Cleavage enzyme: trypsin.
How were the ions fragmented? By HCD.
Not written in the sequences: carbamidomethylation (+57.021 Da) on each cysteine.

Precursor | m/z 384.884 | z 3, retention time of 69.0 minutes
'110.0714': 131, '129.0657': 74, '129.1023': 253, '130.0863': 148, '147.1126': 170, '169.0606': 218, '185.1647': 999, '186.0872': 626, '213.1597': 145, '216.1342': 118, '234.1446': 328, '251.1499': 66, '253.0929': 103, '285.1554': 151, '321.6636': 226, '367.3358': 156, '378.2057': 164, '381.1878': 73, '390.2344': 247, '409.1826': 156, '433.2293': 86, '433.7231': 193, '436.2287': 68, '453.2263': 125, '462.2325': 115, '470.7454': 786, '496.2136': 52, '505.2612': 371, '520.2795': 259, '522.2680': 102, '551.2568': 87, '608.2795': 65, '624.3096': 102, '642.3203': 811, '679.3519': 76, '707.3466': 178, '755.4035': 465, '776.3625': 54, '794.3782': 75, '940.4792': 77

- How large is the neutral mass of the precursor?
  In daltons, 1151.630, from (m/z − 1.00728) × 3.

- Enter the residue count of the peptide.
  A total of 11 residues.

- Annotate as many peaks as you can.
  147.1126 [y1], 234.1446 [y2], 390.2344 [y4], 505.2612 [y5], 642.3203 [y6], 321.6636 [y6++], 755.4035 [y7], 378.2057 [y7++], 940.4792 [y9], 470.7454 [y9++], 520.2795 [y10++], 213.1597 [b2], 129.1023 [y1-H2O], 130.0863 [y1-NH3], 216.1342 [y2-H2O], 624.3096 [y6-H2O], 433.2293 [y8-H2O++], 433.7231 [y8-NH3++], 462.2325 [y9-NH3++], 185.1647 [a2], 186.0872 [internal GQ], 251.1499 [internal IH], 253.0929 [internal HD], 285.1554 [internal VGQ], 409.1826 [internal HDGV], 436.2287 [internal GQIH], 110.0714 [imm H]

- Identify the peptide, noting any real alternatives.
  #1 LVGQIHDGVSK - 0.99

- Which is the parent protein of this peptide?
  Killer cell immunoglobulin-like receptor 3DS1 (KIR3DS1, Q14943), residues 167 to 177; the same sequence is also encoded elsewhere (other genes: 2).

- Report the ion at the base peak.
  m/z 185.1647, ion a2, the first 2 residues (LV), charge 1+, minus CO.

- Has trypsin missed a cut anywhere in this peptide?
  None were missed.